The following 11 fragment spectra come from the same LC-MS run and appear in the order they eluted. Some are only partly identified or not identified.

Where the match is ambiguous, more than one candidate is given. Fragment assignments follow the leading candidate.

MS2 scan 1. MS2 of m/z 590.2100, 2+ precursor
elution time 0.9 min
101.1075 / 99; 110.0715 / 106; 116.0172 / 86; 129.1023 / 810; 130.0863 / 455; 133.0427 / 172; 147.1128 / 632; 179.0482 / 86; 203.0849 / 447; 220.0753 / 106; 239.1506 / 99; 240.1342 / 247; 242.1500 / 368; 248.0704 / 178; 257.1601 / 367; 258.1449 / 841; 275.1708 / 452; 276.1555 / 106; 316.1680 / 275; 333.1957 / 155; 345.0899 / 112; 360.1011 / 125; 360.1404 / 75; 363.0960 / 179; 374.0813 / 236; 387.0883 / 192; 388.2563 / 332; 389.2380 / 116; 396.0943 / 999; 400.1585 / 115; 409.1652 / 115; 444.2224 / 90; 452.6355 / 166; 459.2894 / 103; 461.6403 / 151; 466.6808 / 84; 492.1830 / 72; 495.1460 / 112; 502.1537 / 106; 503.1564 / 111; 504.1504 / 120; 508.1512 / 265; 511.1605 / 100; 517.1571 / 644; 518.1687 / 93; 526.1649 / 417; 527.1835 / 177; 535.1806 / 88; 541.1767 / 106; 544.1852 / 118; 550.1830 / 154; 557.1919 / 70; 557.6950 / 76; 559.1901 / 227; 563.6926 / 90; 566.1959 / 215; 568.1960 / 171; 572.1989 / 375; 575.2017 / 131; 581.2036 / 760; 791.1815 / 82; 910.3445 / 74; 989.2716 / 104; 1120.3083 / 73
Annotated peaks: 147.1128 y1 | 276.1555 y2 | 389.2380 y3 | 409.1652 y7^2+ | 466.6808 y8^2+ | 248.0704 b2 | 363.0960 b3 | 791.1815 b7 | 129.1023 y1-H2O | 130.0863 y1-NH3 | 258.1449 y2-H2O | 400.1585 y7-H2O^2+ | 345.0899 b3-H2O | 133.0427 a1 | 220.0753 a2 | 581.2036 prec-H2O^2+ | 101.1075 immonium K
Peptide call: C[Carbamidomethyl]SDSTSDLEK and a calcium ion in place of two protons (+37.947 Da), position not fixed by the fragments (probable, 90%)

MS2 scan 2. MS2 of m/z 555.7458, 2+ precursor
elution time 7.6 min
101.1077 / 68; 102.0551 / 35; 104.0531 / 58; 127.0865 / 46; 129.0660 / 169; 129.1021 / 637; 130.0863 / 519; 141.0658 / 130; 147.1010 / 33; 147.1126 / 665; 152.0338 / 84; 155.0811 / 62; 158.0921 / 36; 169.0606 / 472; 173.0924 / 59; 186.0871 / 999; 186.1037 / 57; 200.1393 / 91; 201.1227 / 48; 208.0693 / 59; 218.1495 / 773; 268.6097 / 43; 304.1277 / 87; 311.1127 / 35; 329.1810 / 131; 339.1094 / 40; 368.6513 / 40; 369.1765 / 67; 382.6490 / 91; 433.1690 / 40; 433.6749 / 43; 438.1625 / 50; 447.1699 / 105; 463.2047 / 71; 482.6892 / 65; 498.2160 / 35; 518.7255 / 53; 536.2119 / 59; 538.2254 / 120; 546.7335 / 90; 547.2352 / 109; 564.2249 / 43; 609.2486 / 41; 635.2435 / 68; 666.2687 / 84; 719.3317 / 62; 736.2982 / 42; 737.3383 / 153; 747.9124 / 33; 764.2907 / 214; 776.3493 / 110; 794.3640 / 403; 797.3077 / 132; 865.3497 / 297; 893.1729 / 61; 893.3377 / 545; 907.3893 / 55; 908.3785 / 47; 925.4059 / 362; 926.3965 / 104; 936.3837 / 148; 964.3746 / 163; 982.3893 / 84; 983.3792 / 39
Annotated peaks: 147.1126 y1 | 218.1495 y2 | 369.1765 y3 | 498.2160 y4 | 737.3383 y7 | 794.3640 y8 | 925.4059 y9 | 463.2047 y9^2+ | 186.0871 b2 | 893.3377 b9 | 964.3746 b10 | 129.1021 y1-H2O | 130.0863 y1-NH3 | 200.1393 y2-H2O | 201.1227 y2-NH3 | 719.3317 y7-H2O | 776.3493 y8-H2O | 907.3893 y9-H2O | 908.3785 y9-NH3 | 518.7255 y10-NH3^2+ | 169.0606 b2-NH3 | 158.0921 a2 | 865.3497 a9 | 936.3837 a10 | 546.7335 prec-H2O^2+ | 547.2352 prec-NH3^2+ | 127.0865 int GP-CO | 155.0811 int GP | 101.1077 immonium K | 102.0551 immonium E | 104.0531 immonium M
Peptide call: GQMGPAAEEAK with a sodium ion in place of a proton (+21.982 Da) (unlocalised) (probable, 90%)

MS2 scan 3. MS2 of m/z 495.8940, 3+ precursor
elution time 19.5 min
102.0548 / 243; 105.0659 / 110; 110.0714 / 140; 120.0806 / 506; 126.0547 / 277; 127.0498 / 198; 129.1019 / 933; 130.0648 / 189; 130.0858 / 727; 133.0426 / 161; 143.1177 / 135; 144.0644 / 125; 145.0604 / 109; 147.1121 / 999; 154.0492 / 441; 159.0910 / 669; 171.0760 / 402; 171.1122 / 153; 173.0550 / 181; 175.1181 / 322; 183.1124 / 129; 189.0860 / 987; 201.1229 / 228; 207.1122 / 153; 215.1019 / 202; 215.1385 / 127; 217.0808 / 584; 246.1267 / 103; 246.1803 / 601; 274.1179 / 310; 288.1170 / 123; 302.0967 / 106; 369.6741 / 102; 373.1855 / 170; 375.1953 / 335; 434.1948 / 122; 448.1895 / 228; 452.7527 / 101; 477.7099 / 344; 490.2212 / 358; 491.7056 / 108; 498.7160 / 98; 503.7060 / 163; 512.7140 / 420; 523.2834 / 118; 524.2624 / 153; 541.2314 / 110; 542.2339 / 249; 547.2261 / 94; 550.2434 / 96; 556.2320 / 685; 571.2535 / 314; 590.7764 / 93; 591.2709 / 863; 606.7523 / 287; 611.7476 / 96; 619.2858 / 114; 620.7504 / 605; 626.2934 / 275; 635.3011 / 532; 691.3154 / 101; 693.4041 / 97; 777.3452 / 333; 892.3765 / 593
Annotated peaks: 147.1121 y1 | 246.1803 y2 | 550.2434 y9^2+ | 635.3011 y11^2+ | 217.0808 b2 | 288.1170 b3 | 129.1019 y1-H2O | 130.0858 y1-NH3 | 590.7764 y10-H2O^2+ | 591.2709 y10-NH3^2+ | 626.2934 y11-H2O^2+ | 189.0860 a2 | 490.2212 prec-NH3^3+ | 102.0548 immonium E
Peptide call: SEAVTQSQLEEVK with a calcium ion in place of two protons (+37.947 Da); the site is not settled (possible, 40%)

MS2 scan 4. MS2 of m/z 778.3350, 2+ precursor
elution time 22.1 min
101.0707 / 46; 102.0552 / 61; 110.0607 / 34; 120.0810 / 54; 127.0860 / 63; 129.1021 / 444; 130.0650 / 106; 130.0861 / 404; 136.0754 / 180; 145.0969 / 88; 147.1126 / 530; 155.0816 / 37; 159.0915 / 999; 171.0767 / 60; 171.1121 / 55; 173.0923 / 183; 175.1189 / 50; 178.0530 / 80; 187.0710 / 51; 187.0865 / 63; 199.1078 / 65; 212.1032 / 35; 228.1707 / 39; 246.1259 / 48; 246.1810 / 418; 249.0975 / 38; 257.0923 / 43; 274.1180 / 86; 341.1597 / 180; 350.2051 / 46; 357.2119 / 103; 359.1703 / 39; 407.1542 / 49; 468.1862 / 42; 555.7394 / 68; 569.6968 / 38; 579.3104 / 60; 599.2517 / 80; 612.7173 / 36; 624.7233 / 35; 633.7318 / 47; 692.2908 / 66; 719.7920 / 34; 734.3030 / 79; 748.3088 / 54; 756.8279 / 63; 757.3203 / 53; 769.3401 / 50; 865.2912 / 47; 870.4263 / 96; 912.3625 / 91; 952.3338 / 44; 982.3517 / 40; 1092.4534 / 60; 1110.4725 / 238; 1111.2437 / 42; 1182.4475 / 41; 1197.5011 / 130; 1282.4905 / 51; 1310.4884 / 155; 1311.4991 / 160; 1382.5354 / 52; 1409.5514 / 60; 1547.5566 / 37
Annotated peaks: 147.1126 y1 | 246.1810 y2 | 912.3625 y7 | 1110.4725 y9 | 555.7394 y9^2+ | 1197.5011 y10 | 599.2517 y10^2+ | 692.2908 y11^2+ | 173.0923 b2 | 359.1703 b3 | 1310.4884 b11 | 1409.5514 b12 | 129.1021 y1-H2O | 130.0861 y1-NH3 | 228.1707 y2-H2O | 357.2119 y3-H2O | 1092.4534 y9-H2O | 734.3030 y12-NH3^2+ | 155.0816 b2-H2O | 341.1597 b3-H2O | 145.0969 a2 | 1282.4905 a11 | 769.3401 prec-H2O^2+ | 171.1121 int PT-CO | 199.1078 int PT | 274.1180 int WS | 102.0552 immonium E | 159.0915 immonium W | 1311.4991 b11 isotope
Peptide call: ATWSPTPEC[Carbamidomethyl]EEVK with a sodium ion in place of a proton (+21.982 Da) (unlocalised) (probable, 90%)

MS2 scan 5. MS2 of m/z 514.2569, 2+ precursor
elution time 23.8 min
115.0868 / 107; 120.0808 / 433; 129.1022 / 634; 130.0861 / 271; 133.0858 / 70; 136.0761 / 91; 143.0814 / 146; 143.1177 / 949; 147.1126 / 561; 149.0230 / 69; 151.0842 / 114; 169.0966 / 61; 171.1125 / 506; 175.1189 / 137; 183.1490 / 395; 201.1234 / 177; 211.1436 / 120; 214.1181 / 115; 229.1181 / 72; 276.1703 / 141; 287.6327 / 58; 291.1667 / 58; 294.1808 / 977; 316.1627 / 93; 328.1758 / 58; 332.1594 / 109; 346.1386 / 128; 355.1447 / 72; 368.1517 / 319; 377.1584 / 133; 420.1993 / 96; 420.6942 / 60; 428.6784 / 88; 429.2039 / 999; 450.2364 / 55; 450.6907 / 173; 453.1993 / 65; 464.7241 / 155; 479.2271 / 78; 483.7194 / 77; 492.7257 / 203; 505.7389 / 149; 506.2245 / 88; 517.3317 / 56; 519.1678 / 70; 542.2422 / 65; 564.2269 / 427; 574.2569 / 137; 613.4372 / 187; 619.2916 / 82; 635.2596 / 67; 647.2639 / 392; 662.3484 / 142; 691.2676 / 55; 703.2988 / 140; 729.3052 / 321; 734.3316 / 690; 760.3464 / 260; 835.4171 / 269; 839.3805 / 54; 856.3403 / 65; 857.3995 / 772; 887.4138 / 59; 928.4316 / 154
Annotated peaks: 147.1126 y1 | 294.1808 y2 | 647.2639 y5 | 760.3464 y6 | 857.3995 y7 | 429.2039 y7^2+ | 928.4316 y8 | 464.7241 y8^2+ | 171.1125 b2 | 734.3316 b7 | 129.1022 y1-H2O | 130.0861 y1-NH3 | 276.1703 y2-H2O | 420.1993 y7-H2O^2+ | 420.6942 y7-NH3^2+ | 143.1177 a2 | 505.7389 prec-NH3^2+ | 169.0966 int AP | 183.1490 int PL-CO | 201.1234 int LS | 211.1436 int PL | 564.2269 int PLSED[Cation:Na] | 120.0808 immonium F
Peptide call: VAPLSEDFK and a sodium ion in place of a proton (+21.982 Da), position not fixed by the fragments (probable, 90%)

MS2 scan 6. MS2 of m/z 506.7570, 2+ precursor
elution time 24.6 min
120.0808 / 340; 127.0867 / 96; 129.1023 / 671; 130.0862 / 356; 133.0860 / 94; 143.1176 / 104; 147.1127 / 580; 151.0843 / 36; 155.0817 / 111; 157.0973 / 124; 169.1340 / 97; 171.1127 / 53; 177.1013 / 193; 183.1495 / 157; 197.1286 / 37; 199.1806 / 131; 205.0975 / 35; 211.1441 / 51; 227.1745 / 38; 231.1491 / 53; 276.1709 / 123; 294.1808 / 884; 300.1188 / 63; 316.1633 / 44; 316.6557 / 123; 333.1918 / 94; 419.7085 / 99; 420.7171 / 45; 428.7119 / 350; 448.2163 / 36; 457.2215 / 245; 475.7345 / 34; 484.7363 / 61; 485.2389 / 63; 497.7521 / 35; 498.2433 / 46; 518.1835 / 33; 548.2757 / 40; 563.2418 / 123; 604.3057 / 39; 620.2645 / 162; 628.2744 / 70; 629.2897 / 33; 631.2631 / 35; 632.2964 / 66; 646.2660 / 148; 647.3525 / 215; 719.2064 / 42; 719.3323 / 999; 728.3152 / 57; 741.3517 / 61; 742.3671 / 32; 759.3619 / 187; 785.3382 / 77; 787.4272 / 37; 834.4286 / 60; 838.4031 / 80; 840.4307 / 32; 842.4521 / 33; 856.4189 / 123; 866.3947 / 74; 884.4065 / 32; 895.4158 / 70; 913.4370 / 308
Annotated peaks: 147.1127 y1 | 294.1808 y2 | 759.3619 y6 | 856.4189 y7 | 428.7119 y7^2+ | 913.4370 y8 | 457.2215 y8^2+ | 157.0973 b2 | 719.3323 b7 | 866.3947 b8 | 130.0862 y1-NH3 | 276.1709 y2-H2O | 628.2744 y5-H2O | 741.3517 y6-H2O | 838.4031 y7-H2O | 419.7085 y7-H2O^2+ | 448.2163 y8-H2O^2+ | 129.1023 a2 | 497.7521 prec-H2O^2+ | 498.2433 prec-NH3^2+ | 127.0867 int GP-CO | 155.0817 int GP | 183.1495 int PL-CO | 211.1441 int PL | 563.2418 int PLTND[Cation:Na] | 120.0808 immonium F
Peptide call: VGPLTNDFK with a sodium ion in place of a proton (+21.982 Da); the site is not settled (probable, 90%)

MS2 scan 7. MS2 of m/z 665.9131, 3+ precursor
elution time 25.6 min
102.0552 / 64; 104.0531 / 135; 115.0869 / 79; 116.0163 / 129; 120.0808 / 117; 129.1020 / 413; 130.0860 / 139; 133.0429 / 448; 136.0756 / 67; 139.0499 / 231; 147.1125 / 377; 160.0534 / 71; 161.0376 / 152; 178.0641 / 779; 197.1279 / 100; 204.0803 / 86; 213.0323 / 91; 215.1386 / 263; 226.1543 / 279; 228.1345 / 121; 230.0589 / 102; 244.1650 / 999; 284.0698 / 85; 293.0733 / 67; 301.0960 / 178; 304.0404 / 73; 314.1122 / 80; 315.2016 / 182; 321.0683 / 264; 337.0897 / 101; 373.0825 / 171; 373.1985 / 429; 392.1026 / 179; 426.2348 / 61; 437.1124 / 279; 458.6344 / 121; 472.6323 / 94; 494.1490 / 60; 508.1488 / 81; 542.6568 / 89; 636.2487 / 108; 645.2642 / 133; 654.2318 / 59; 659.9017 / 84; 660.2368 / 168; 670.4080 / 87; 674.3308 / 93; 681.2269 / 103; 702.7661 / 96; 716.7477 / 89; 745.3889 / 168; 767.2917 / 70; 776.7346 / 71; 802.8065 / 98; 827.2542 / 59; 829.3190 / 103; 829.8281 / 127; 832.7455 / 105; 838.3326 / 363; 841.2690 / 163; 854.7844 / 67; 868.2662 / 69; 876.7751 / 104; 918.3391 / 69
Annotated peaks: 147.1125 y1 | 244.1650 y2 | 315.2016 y3 | 674.3308 y6 | 702.7661 y12^2+ | 767.2917 y13^2+ | 802.8065 y14^2+ | 838.3326 y15^2+ | 918.3391 y16^2+ | 321.0683 b2 | 392.1026 b3 | 129.1020 y1-H2O | 130.0860 y1-NH3 | 226.1543 y2-H2O | 426.2348 y4-H2O | 829.3190 y15-H2O^2+ | 829.8281 y15-NH3^2+ | 133.0429 a1 | 293.0733 a2 | 659.9017 prec-H2O^3+ | 660.2368 prec-NH3^3+ | 102.0552 immonium E | 120.0808 immonium F
Peptide call: C[Carbamidomethyl]C[Carbamidomethyl]AAEDQAAC[Carbamidomethyl]FTEEAPK plus a potassium ion in place of a proton (+37.956 Da), site not determined (probable, 90%)

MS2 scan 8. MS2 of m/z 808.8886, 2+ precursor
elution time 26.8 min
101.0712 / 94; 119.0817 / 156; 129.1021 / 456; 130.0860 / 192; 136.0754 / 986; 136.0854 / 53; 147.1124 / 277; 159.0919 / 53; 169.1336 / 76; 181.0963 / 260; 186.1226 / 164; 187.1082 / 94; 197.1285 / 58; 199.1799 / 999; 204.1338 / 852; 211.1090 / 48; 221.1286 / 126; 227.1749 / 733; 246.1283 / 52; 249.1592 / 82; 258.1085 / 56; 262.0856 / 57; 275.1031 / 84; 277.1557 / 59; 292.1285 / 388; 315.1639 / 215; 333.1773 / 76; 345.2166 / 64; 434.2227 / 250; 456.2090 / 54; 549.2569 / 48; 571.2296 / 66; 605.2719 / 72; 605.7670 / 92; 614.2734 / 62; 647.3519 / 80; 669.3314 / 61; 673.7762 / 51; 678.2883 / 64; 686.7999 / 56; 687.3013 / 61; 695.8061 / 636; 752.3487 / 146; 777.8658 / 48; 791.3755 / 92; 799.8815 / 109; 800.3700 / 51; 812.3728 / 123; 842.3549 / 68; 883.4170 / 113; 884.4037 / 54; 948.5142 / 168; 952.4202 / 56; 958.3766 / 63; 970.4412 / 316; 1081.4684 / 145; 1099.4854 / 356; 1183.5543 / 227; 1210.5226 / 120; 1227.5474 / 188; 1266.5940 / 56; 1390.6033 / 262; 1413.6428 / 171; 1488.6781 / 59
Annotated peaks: 147.1124 y1 | 204.1338 y2 | 333.1773 y3 | 434.2227 y4 | 571.2296 y5 | 812.3728 y7 | 883.4170 y8 | 970.4412 y9 | 1099.4854 y10 | 1227.5474 y11 | 614.2734 y11^2+ | 1390.6033 y12 | 695.8061 y12^2+ | 752.3487 y13^2+ | 227.1749 b2 | 1183.5543 b10 | 1413.6428 b12 | 129.1021 y1-H2O | 130.0860 y1-NH3 | 186.1226 y2-H2O | 187.1082 y2-NH3 | 315.1639 y3-H2O | 1081.4684 y10-H2O | 1210.5226 y11-NH3 | 605.2719 y11-H2O^2+ | 605.7670 y11-NH3^2+ | 686.7999 y12-H2O^2+ | 1266.5940 b11-H2O | 199.1799 a2 | 799.8815 prec-H2O^2+ | 800.3700 prec-NH3^2+ | 249.1592 int LY-CO | 258.1085 int QE | 277.1557 int LY | 292.1285 int YQ | 101.0712 immonium Q | 136.0754 immonium Y | 687.3013 y12-H2O^2+ isotope
Peptide call: LLYQESALQDTEGK with a sodium ion in place of a proton (+21.982 Da); the site is not settled (probable, 90%)

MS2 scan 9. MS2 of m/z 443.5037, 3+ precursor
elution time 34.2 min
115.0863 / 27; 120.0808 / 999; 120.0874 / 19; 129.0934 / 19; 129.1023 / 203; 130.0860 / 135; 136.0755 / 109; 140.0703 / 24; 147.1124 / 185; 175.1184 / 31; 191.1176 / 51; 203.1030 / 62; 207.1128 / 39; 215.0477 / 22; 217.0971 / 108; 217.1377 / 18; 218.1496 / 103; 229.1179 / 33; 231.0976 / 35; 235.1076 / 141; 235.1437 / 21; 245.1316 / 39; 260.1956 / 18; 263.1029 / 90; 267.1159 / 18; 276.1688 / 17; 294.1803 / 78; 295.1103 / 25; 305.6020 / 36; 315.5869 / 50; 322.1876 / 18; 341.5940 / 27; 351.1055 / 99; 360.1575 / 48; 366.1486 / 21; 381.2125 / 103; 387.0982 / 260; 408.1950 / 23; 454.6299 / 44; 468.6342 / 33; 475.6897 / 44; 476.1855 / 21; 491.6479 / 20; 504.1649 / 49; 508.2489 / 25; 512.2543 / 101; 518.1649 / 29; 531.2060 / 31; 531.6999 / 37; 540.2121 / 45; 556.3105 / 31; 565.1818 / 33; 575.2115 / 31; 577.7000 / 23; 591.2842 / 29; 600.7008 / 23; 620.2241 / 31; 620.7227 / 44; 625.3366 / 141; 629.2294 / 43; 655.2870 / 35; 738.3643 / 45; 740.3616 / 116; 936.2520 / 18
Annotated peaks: 147.1124 y1 | 294.1803 y2 | 556.3105 y4 | 629.2294 y10^2+ | 936.2520 b8 | 129.1023 y1-H2O | 130.0860 y1-NH3 | 276.1688 y2-H2O | 475.6897 y8-H2O^2+ | 476.1855 y8-NH3^2+ | 540.2121 y9-H2O^2+ | 620.7227 y10-NH3^2+ | 120.0808 immonium F | 136.0755 immonium Y
Peptide call: AC[Carbamidomethyl]EAGMDYVFK with a calcium ion in place of two protons (+37.947 Da) (unlocalised) (probable, 90%)

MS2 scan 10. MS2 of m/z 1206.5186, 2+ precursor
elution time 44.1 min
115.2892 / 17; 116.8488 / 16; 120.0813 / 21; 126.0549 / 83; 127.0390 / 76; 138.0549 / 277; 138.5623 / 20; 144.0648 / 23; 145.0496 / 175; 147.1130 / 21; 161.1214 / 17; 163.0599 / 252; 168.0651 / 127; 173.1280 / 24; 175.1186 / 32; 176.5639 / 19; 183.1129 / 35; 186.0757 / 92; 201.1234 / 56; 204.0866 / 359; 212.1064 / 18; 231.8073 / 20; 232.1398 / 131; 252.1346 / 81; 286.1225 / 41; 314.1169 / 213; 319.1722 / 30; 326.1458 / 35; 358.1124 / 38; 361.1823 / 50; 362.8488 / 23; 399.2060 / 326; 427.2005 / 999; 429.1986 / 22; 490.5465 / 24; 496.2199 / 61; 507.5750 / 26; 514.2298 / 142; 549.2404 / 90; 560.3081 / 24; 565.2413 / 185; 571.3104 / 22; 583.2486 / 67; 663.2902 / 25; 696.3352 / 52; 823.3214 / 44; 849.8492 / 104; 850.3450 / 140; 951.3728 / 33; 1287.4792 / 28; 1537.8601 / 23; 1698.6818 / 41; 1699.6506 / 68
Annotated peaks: 175.1186 y1 | 232.1398 y2 | 361.1823 y3 | 549.2404 y5 | 663.2902 y6 | 823.3214 y7 | 951.3728 y8 | 1698.6818 y16 | 849.8492 y16^2+ | 314.1169 b3 | 427.2005 b4 | 514.2298 b5 | 496.2199 b5-H2O | 583.2486 b6-H2O | 696.3352 b7-H2O | 286.1225 a3 | 399.2060 a4 | 173.1280 int IS-CO | 183.1129 int IS-H2O | 201.1234 int IS | 326.1458 int PGGN | 120.0813 immonium F | 850.3450 y16^2+ isotope
Peptide call: C[Pyro-carbamidomethyl]AVISSIPGGNSSTFQC[Carbamidomethyl]NGMEGR (likely, 70%)

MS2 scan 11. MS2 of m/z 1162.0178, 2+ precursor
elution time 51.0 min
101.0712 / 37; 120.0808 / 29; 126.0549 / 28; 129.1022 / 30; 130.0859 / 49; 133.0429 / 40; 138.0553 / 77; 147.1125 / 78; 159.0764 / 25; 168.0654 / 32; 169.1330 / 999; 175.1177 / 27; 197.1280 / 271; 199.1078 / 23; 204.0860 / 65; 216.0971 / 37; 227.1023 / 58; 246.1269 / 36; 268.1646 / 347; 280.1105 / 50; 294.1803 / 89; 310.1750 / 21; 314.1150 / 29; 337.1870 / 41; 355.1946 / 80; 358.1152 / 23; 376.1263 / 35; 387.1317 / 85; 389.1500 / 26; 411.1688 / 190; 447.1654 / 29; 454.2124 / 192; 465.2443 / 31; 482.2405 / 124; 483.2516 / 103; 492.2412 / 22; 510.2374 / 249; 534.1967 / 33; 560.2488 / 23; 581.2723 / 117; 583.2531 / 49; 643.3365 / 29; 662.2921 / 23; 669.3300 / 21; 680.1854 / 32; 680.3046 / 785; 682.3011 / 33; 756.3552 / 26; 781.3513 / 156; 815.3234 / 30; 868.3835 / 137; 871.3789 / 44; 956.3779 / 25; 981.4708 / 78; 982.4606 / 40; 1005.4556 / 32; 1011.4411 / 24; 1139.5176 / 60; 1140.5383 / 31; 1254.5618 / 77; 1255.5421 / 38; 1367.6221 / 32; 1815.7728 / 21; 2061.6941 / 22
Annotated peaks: 147.1125 y1 | 294.1803 y2 | 454.2124 y3 | 583.2531 y4 | 680.3046 y5 | 781.3513 y6 | 868.3835 y7 | 981.4708 y8 | 1254.5618 y11 | 1005.4556 y18^2+ | 314.1150 b3 | 411.1688 b4 | 510.2374 b5 | 581.2723 b6 | 129.1022 y1-H2O | 130.0859 y1-NH3 | 662.2921 y5-H2O | 482.2405 a5 | 159.0764 int AS | 169.1330 int PV-CO | 197.1280 int PV | 199.1078 int TP | 216.0971 int SQ | 227.1023 int PE | 268.1646 int GIP | 355.1946 int PVAS | 358.1152 int SQC[Carbamidomethyl]-H2O | 376.1263 int SQC[Carbamidomethyl] | 387.1317 int PEC[Carbamidomethyl] | 389.1500 int C[Carbamidomethyl]ID | 447.1654 int ASQC[Carbamidomethyl] | 483.2516 int PVASQ | 534.1967 int PEC[Carbamidomethyl]F | 101.0712 immonium Q | 120.0808 immonium F | 133.0429 immonium C(cam)
Peptide call: C[Pyro-carbamidomethyl]GIPVASQC[Carbamidomethyl]IDGTLSTPEC[Carbamidomethyl]FK (likely, 70%)

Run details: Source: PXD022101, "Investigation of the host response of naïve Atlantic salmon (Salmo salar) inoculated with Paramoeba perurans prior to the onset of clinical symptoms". Sample from Salmo salar. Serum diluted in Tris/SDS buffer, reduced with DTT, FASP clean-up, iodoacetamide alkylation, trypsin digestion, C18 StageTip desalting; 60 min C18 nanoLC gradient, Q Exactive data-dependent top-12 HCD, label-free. Recorded for this sample: material: blood serum. For digestion, trypsin was used. How were the spectra acquired? On Q Exactive, using HCD.